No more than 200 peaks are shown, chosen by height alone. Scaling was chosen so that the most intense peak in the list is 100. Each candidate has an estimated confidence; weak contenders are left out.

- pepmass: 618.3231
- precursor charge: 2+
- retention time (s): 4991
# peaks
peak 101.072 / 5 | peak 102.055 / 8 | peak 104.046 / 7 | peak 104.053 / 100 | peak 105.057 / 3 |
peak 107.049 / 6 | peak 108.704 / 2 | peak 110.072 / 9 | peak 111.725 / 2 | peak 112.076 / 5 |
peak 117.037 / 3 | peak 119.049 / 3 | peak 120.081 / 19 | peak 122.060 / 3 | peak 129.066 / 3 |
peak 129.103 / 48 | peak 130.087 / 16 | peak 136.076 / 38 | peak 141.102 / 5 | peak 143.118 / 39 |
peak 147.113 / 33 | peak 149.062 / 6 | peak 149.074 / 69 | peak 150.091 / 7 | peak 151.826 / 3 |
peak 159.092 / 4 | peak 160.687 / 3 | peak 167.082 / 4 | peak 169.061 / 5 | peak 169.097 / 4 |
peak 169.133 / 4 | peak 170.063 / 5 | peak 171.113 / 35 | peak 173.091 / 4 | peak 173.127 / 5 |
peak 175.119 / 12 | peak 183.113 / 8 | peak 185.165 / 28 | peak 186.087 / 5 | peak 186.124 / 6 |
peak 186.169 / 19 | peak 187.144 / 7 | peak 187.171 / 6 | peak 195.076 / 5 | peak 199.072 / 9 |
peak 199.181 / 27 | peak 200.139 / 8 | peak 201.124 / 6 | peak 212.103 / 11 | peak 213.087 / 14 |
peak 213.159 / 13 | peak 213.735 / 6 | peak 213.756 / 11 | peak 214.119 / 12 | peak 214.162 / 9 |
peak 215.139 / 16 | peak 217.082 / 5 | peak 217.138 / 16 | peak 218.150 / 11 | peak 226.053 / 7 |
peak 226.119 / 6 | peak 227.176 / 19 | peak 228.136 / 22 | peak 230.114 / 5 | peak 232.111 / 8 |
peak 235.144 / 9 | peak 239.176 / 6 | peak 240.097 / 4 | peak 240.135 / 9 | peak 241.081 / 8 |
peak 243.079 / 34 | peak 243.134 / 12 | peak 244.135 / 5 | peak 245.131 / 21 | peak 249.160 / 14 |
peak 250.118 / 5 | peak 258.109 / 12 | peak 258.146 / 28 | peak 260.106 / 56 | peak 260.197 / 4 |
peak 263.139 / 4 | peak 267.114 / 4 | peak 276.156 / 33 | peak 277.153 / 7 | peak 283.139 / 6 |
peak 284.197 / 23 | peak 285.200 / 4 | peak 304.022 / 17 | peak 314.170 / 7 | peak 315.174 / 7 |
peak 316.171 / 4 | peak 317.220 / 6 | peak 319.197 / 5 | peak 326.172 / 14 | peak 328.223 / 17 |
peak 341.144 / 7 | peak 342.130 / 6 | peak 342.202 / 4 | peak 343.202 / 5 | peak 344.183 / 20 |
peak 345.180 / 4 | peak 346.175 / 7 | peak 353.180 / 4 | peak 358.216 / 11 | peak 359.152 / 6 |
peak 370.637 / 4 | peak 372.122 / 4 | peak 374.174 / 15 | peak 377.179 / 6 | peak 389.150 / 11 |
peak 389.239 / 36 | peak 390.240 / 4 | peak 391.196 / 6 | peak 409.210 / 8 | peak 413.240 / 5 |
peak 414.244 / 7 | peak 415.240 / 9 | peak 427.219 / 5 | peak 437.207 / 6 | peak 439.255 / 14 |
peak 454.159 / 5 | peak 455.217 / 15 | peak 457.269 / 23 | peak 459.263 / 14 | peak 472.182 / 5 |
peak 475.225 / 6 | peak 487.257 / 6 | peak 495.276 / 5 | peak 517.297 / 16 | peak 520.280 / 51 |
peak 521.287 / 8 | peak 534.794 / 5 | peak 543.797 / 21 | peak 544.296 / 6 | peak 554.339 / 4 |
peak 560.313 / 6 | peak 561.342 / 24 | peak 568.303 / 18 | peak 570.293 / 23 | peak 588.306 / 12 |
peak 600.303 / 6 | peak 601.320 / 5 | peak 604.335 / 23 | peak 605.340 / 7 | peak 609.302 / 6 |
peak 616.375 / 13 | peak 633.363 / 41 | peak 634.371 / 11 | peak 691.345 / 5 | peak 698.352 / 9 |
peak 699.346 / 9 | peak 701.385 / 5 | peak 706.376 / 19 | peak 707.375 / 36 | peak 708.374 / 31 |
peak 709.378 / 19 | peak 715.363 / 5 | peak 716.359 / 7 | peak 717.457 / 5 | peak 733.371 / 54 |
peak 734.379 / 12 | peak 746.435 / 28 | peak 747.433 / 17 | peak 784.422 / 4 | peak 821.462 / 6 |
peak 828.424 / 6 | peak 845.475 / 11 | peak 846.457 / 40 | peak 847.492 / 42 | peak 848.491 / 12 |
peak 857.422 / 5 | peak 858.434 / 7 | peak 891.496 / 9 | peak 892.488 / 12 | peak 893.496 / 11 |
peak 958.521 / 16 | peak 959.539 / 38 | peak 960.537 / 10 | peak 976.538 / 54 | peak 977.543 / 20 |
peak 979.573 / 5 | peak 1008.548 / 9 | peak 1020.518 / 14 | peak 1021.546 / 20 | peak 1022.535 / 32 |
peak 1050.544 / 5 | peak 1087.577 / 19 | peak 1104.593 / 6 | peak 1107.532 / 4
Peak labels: 147.113 is y1, 276.156 is y2, 389.239 is y3, 520.280 is y4, 633.363 is y5, 847.492 is y7, 976.538 is y8, 1104.593 is y9, 260.106 is b2, 389.150 is b3, 716.359 is b6, 129.103 is y1-H2O, 130.087 is y1-NH3, 258.146 is y2-H2O, 958.521 is y8-H2O, 1087.577 is y9-NH3, 543.797 is y9-H2O++, 243.079 is b2-NH3, 372.122 is b3-NH3, 472.182 is b4-H2O, 698.352 is b6-H2O, 699.346 is b6-NH3, 232.111 is a2, 326.172 is int(ETI-H2O), 328.223 is int(TII), 344.183 is int(ETI), 358.216 is int(IIM), 374.174 is int(MIE), 457.269 is int(ETII), 459.263 is int(TIIM), 487.257 is int(IMIE), 101.072 is imm. Q, 102.055 is imm. E, 104.053 is imm. M, 105.057 is imm. M isotope, 390.240 is y3 isotope, 521.287 is y4 isotope, 544.296 is y9-H2O++ isotope, 634.371 is y5 isotope, 848.491 is y7 isotope, 977.543 is y8 isotope
Sequences that fit:
  MQETIIMIEK, 0.99
Modifications: none | Molecular formula: C53H94N12O17S2 | Matched intensity: 35% | Cleavages seen: 8 of 9 | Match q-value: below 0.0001 | Species: Helicobacter cinaedi | Neutral mass: 1234.632 Da

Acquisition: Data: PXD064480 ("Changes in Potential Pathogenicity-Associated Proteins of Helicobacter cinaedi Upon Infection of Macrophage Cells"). Taxonomy: Helicobacter cinaedi CCUG 18818 = ATCC BAA-847. Sample conditions: strain: ATCC BAA-847. The protein sample was treated with trypsin for digestion. Tandem mass spectra were obtained on Q Exactive HF.